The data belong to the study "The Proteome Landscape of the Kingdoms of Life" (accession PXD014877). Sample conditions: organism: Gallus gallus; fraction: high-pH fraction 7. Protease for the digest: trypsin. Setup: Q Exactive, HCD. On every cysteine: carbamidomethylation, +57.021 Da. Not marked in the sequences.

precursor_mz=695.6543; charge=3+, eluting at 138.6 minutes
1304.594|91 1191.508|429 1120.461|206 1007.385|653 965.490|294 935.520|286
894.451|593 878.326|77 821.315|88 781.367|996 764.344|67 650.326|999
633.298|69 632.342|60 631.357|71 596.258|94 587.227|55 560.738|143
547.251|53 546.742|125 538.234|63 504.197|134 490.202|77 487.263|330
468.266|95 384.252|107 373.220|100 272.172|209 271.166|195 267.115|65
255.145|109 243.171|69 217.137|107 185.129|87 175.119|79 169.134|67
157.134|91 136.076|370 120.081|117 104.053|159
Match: YDNHGSFGELALMYNTPR
Est. probability: 0.99
Competing matches: -
Modified residues: none | Elemental formula: C92H133N25O29S | Calculated mass: 2083.9422 Da | Matched intensity: 81% | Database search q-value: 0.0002 | Observed mass: 2083.941 Da | Stretches of unproven order: Y1-G5, S6-F7, G8-E9
Identified fragments:
650.326: y_5
781.367: y_6
1007.385: b_9
894.451: y_7
1191.508: b_11
136.076: immonium Y
487.263: y_4
965.490: y_8
272.172: y_2
1120.461: b_10
104.053: immonium M
560.738: b_10^2
504.197: b_9^2
120.081: immonium F
255.145: y_2-NH3
373.220: y_3
596.258: b_11^2
157.134: int(LA-CO)
1304.594: b_12
821.315: b_7
185.129: int(LA)
175.119: y_1
633.298: y_5-NH3
764.344: y_6-NH3
587.227: b_5